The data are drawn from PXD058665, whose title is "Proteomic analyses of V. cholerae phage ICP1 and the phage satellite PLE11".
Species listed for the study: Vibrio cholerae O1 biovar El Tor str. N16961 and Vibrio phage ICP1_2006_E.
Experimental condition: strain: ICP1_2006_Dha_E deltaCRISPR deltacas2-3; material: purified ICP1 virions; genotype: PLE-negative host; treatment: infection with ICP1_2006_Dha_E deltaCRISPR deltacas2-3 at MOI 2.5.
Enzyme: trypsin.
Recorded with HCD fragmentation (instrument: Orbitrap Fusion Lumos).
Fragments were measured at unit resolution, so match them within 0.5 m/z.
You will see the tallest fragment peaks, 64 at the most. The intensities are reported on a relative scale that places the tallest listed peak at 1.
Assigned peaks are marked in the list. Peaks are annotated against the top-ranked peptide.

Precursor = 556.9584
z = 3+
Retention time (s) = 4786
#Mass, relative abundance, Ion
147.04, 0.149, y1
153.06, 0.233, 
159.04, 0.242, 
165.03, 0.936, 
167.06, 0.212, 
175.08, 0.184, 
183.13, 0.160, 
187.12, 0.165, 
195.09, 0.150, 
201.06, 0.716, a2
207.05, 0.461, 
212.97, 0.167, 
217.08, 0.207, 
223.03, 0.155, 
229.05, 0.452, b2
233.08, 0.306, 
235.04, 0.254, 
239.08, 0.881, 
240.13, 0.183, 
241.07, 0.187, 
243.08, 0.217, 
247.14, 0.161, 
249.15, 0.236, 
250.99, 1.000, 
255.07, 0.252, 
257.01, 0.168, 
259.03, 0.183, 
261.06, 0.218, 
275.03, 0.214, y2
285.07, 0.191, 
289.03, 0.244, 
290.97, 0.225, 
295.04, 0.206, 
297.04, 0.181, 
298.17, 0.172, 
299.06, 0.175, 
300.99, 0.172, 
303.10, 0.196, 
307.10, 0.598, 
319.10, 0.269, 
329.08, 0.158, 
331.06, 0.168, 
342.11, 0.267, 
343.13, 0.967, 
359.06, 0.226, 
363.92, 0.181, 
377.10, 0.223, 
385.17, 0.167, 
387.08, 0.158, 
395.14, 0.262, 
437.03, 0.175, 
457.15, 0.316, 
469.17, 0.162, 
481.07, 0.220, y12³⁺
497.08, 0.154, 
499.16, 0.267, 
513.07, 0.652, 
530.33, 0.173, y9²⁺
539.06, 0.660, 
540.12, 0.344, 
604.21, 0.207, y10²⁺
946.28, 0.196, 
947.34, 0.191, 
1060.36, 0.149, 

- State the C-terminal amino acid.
  It is lysine (K).

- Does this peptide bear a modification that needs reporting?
  No modifications to list.

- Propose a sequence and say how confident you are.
  VEFSFLDNEAEIKK [99%]

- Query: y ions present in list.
  y1, y2, y9, y10 and y12.

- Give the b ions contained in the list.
  b2.

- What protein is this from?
  Terminase large subunit (ORF128, F1D1F1, Vibrio phage), residues 83 to 96.

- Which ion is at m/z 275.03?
  m/z 275.03 represents y2, namely the last 2 residues (KK), charge 1+.